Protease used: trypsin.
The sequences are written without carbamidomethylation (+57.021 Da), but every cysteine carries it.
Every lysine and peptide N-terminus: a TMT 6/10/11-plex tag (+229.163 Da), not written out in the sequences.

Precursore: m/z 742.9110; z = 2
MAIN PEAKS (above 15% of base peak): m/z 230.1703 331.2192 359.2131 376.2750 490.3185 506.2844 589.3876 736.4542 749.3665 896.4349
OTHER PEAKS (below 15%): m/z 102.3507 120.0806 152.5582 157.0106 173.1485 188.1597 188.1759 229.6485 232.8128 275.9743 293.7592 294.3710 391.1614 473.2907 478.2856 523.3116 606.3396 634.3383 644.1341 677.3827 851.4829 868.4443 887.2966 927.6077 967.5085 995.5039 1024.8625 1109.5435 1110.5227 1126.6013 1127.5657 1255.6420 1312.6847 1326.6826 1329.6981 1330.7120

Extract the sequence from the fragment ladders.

The precursor sits at m/z 742.9110 with charge 2+, so the neutral mass is 1483.807 Da.

y ions in order from the C-terminus, measured from water plus a proton (19.018):
y1 376.2750: +357.2572 = K(+229.16)
y2 490.3185: +114.0435 = N
y3 589.3876: +99.0691 = V
y4 736.4542: +147.0666 = F
y5 851.4829: +115.0287 = D
y7 1126.6013: +275.1184 = a gap consistent with F + Q
Gap between the last y ion and the whole peptide (MH+): 358.21 = E with the terminal +229.16

From the N-terminus, the b series, with one proton (1.007) as its origin:
b1 359.2131: +358.2058 = E with the terminal +229.16
b2 506.2844: +147.0713 = F
b3 634.3383: +128.0539 = Q
b4 749.3665: +115.0282 = D
b5 896.4349: +147.0684 = F
b6 995.5039: +99.0690 = V
b7 1109.5435: +114.0396 = N
Mass difference, last b ion to MH+ minus H2O: 357.26 = K(+229.16)

It matches EFQDFVNK, which is 1483.808 Da by calculation.

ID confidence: 99%
Fragment annotation: 120.0806 immonium F, 230.1703 whole tag, 331.2192 a1, 359.2131 b1, 376.2750 y1, 391.1614 internal FQD, 473.2907 y2-NH3, 478.2856 a2, 490.3185 y2, 506.2844 b2, 589.3876 y3, 606.3396 a3, 634.3383 b3, 736.4542 y4, 749.3665 b4, 851.4829 y5, 868.4443 a5, 896.4349 b5, 967.5085 a6, 995.5039 b6, 1109.5435 b7, 1126.6013 y7